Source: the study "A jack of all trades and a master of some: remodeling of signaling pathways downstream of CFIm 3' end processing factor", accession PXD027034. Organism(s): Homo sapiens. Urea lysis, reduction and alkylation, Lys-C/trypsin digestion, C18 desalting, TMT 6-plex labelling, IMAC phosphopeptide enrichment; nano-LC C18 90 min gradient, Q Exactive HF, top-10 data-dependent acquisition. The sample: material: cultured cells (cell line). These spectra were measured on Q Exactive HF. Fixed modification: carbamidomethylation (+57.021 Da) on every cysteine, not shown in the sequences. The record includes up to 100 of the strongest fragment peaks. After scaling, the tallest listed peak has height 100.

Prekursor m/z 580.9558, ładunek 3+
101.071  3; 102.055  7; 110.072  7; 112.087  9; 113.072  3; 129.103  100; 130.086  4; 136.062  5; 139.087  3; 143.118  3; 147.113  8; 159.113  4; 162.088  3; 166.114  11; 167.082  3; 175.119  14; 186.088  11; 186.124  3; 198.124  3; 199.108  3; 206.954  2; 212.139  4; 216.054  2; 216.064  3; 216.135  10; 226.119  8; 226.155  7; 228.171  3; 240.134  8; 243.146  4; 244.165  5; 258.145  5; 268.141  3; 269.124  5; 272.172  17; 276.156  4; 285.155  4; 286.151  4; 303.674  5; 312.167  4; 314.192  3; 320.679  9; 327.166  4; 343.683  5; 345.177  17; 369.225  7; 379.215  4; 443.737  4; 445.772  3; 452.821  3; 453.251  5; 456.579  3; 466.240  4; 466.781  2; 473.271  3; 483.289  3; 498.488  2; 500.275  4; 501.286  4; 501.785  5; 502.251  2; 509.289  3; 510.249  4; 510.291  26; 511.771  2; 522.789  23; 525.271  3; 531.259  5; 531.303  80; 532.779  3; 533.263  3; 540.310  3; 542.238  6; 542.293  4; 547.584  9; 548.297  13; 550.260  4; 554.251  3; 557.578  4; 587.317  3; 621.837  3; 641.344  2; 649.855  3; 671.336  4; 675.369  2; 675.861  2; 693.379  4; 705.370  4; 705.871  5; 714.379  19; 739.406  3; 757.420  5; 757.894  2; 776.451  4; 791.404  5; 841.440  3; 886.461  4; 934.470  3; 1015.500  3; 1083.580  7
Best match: SKGQVKEEGINKS(ph)EK
Certainty: 99%
Also possible: none found
Matched intensity: 34%
Bonds covered: 7 of 14
Protein: Poly [ADP-ribose] polymerase 1 (PARP1, P09874)
Taxon: Homo sapiens
Measured neutral mass: 1739.846 Da
Labelled peaks:
- 129.103: y1-H2O
- 714.379: y13-H3PO4++
- 345.177: y3-H3PO4
- 548.297: precursor-H3PO4+++
- 216.135: b2
- 147.113: y1
- 102.055: imm E
- 757.420: b7
- 258.145: y2-H2O
- 276.156: y2
- 500.275: b5
- 886.461: b8
- 130.086: y1-NH3
- 379.215: b7++
- 443.737: b8++
- 587.317: y5-H3PO4
- 199.108: b2-NH3
- 649.855: b12++
- 1015.500: y9-H3PO4
- 739.406: b7-H2O
- 198.124: b2-H2O
- 621.837: y11-H3PO4++
- 473.271: y4-H3PO4
- 101.071: imm Q
- 641.344: b12-NH3++